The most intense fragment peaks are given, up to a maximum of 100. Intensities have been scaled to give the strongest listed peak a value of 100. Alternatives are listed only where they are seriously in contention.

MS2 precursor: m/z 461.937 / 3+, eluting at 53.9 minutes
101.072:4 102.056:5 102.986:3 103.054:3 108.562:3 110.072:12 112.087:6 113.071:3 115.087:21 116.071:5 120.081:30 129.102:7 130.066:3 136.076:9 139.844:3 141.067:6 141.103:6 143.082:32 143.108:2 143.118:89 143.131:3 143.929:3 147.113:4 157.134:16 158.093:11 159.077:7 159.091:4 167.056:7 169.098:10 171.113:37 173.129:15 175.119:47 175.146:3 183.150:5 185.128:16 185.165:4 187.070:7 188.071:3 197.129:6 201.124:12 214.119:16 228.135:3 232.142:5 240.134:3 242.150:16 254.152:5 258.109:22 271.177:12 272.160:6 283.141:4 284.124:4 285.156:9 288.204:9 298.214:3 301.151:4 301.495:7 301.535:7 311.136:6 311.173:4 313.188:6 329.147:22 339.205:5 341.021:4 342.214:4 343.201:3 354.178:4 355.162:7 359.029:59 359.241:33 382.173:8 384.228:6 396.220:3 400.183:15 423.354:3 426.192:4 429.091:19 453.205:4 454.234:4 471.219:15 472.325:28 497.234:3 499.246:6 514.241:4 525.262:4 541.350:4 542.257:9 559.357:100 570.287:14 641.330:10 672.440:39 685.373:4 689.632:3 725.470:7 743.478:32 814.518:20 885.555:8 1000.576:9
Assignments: 112.087 (imm R-NH3), 115.087 (int AA-CO), 143.082 (int AA), 143.118 (a2), 157.134 (int AL-CO), 158.093 (y1-NH3), 159.077 (int AD-CO), 171.113 (b2), 173.129 (int LS-CO), 175.119 (y1), 185.128 (int AL), 187.070 (int AD), 201.124 (int LS), 214.119 (int AAA), 242.150 (b3), 254.152 (int ALS-H2O), 258.109 (int AAD), 271.177 (y2-NH3), 272.160 (int ALS), 288.204 (y2), 298.214 (int LAL), 313.188 (b4), 329.147 (int AAAD), 342.214 (y3-NH3), 359.241 (y3), 384.228 (b5), 472.325 (y4), 499.246 (b6), 541.350 (y5-H2O), 559.357 (y5), 570.287 (b7), 641.330 (b8), 672.440 (y6), 725.470 (y7-H2O), 743.478 (y7), 814.518 (y8), 885.555 (y9), 1000.576 (y10)
Putative peptide: AVAAADAAALSLALR (0.99)
Formula: C60H106N18O19 | Intensity explained: 66% | Bond coverage: 13 of 14 | From protein: Isoleucine--tRNA ligase (ileS, A0ABY6I3Z1) | Residues: 895-909 | Neutral mass: 1382.789 Da

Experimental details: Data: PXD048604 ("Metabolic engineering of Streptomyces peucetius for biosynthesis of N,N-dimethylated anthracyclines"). The biological material was derived from Streptomyces peucetius subsp. caesius. Protease used: trypsin. These are HCD spectra acquired on Q Exactive HF.